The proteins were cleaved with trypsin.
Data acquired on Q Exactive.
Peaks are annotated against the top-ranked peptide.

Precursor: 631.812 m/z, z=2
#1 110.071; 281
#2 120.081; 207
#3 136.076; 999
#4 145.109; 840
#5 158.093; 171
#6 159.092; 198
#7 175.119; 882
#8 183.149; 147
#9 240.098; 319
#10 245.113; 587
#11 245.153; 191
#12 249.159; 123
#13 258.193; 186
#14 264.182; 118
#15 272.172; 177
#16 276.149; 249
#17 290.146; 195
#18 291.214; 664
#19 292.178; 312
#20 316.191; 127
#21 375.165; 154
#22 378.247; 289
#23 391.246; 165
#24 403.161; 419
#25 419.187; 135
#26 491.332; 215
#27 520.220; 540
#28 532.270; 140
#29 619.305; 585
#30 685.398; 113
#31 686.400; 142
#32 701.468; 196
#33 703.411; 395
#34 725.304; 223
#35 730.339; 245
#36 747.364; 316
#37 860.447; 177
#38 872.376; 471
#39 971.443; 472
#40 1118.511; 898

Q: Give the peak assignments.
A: immonium F (120.081) | intact tag (145.109) | y1-NH3+ (158.093) | y1+ (175.119) | a1+ (264.182) | b1+ (292.178) | b2+ (391.246) | y6+ (725.304) | y7+ (872.376) | y8+ (971.443)

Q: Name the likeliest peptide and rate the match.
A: (+144.10)-FVFC(+57.02)SATMR
Estimated confidence: confident
Not ruled out: none

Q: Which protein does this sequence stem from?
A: Protein SCAI (Scai, Q8C8N2), residues 544 to 552.

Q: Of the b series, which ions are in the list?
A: b1 and b2.

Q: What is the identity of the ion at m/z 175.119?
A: For m/z 175.119, the assignment is y1+: the last residue (R), charge 1+.

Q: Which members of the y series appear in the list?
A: y1, y6, y7 and y8.